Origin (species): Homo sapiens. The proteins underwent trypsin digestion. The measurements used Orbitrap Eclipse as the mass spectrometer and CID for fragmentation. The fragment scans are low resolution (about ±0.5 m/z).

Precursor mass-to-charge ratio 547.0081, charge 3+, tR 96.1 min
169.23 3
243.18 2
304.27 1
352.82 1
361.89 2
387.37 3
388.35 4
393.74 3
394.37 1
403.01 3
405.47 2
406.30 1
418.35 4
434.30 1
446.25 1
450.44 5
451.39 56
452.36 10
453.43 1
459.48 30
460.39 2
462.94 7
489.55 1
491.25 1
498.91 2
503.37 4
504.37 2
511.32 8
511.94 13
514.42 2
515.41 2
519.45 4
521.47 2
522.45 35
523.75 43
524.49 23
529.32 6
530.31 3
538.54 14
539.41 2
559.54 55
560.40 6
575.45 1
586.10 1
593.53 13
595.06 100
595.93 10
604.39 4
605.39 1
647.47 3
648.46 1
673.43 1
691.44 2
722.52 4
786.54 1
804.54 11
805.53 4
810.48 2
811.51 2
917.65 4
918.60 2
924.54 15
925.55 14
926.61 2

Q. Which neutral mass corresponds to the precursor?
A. Computed: 1638.002 Da. Method: (m/z − 1.00728) × 3.

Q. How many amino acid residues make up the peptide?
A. Residues: 9.

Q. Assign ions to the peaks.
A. 361.89: y4^2, 403.01: b4^2, 418.35: y5^2, 450.44: b5-18^2, 451.39: y1, 452.36: y1 iso1, 459.48: b5^2, 522.45: y2, 523.75: b6^2, 559.54: b7^2, 593.53: y3, 595.06: b8^2, 604.39: b2, 605.39: b2 iso1, 722.52: y4, 804.54: b4, 805.53: b4 iso1, 917.65: b5, 918.60: b5 iso1

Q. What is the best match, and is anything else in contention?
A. [TMTpro]-WLSLLEAAK[TMTpro]
Reliability: high

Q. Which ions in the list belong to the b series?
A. b2, b4, b5, b6, b7 and b8.

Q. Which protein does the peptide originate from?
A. Nesprin-2 (SYNE2, Q8WXH0), residues 3450 to 3458.

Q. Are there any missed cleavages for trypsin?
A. None were missed.